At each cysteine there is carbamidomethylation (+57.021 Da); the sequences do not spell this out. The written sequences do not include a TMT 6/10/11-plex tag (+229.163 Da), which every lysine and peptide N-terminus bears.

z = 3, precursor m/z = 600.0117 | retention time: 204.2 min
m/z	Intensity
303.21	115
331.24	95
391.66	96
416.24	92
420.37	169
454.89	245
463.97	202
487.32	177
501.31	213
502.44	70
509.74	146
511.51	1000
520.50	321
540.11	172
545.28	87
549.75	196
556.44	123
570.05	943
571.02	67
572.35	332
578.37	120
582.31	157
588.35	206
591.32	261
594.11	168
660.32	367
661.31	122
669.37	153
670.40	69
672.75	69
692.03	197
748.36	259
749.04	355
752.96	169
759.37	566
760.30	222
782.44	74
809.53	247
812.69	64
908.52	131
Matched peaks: 303.21 y(2) or a(1) | 331.24 b(1) | 416.24 y(3) | 420.37 b(7)²⁺ | 454.89 b(8)-H2O²⁺ | 463.97 b(8)²⁺ | 511.51 b(9)-H2O²⁺ | 520.50 b(9)²⁺ | 545.28 y(4) | 570.05 b(10)²⁺ | 594.11 p-H2O³⁺ | 660.32 y(5) | 661.31 y(5)+i | 669.37 b(5) | 670.40 b(5)+i | 692.03 b(12)²⁺ | 748.36 b(13)²⁺ | 759.37 y(6) | 760.30 y(6)+i | 782.44 b(6) | 812.69 b(14)²⁺ | 908.52 b(8)-H2O
Proposed sequence: TPGLALGSLVDEIQR
Probability: 0.99
Modifications: only the fixed ones
Calculated monoisotopic mass: 1797.0199 Da
Bond coverage: 11 of 14
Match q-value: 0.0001
Measured neutral mass: 1797.013 Da

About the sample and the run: The origin of the sample is Rattus norvegicus. Experimental condition: strain: Han Wistar (RjHan:WI); time: 12 weeks on diet; diet: CDAA and CSAA animals mixed in one TMT plex. Digestion enzyme: trypsin. The instrument was Orbitrap Fusion Lumos, and the fragmentation method was CID. Fragment tolerance: 0.5 m/z.